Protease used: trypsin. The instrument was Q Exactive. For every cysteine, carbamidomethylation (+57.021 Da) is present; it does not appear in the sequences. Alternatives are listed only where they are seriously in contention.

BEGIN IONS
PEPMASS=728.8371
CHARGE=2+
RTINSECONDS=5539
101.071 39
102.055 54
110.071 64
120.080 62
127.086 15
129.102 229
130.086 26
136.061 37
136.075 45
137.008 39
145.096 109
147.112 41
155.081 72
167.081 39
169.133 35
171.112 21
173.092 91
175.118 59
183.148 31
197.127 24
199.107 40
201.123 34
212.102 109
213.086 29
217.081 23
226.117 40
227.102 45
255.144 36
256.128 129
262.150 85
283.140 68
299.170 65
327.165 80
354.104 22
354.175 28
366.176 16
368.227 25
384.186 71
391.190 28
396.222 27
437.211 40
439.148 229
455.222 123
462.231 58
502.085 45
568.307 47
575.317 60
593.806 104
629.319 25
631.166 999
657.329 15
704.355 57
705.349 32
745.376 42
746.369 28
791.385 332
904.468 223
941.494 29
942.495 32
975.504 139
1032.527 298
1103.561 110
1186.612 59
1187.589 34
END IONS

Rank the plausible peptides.
TAT[Phospho]AGAISELAESR
Confidence: 99%
Other contenders: n/a

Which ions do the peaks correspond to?
y1 = 175.118; y2 = 262.150; y3 = 391.190; y4 = 462.231; y5 = 575.317; y6 = 704.355; y7 = 791.385; y8 = 904.468; y9 = 975.504; y10 = 1032.527; y11 = 1103.561; b2 = 173.092; b3 = 354.104; y12-H3PO4 = 1186.612; y12-H3PO4^2 = 593.806; y13-H3PO4^2 = 629.319; b2-H2O = 155.081; b3-H3PO4 = 256.128; b4-H3PO4 = 327.165; b5-H3PO4 = 384.186; b6-H3PO4 = 455.222; b7-H3PO4 = 568.307; a2 = 145.096; int(IS) = 201.123; int(SE) = 217.081; Imm-E = 102.055

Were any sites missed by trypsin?
No.

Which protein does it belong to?
Sperm antigen with calponin homology and coiled-coil domains 1 (SPECC1, F6YFS0, Macaca mulatta), residues 76 to 89.

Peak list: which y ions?
y1, y2, y3, y4, y5, y6, y7, y8, y9, y10 and y11.

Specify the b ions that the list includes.
b2 and b3.